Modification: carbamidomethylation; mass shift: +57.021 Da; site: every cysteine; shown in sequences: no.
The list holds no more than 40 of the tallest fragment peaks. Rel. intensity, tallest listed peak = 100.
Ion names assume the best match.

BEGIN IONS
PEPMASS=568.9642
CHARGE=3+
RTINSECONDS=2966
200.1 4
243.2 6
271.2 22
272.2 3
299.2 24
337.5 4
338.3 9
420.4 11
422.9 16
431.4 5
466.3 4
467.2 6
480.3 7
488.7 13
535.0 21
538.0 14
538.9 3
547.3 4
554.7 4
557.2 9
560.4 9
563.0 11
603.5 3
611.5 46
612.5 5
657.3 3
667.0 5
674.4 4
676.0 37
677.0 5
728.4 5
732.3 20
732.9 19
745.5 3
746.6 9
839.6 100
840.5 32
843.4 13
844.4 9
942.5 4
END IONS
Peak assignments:
m/z 422.9: y7++
m/z 466.3: b4-H2O
m/z 467.2: b4-NH3
m/z 480.3: y8++
m/z 488.7: y12+++
m/z 538.0: y9++
m/z 560.4: y4
m/z 563.0: parent-H2O+++
m/z 611.5: y10++
m/z 667.0: y11-H2O++
m/z 674.4: y5
m/z 676.0: y11++
m/z 732.3: y12++
m/z 745.5: y6
m/z 746.6: b6
m/z 843.4: b7-H2O
Call: QLLEFDDVANEQRK
Est. probability: 99%
Formula: C73H117N21O26 | Calculated monoisotopic mass: 1703.8479 Da | Precursor mass error: +13.4 ppm | Cleavages seen: 9 of 13 | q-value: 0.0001 | Precursor neutral mass: 1703.871 Da

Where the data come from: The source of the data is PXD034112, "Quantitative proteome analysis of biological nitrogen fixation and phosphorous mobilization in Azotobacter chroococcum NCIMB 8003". Conditions of this sample: organism: Azotobacter chroococcum; strain: NCIMB 8003; material: cells. The protein sample was treated with trypsin for digestion. Fragment spectra were generated by CID and measured on Orbitrap Fusion. The fragment scans are low resolution (about ±0.5 m/z).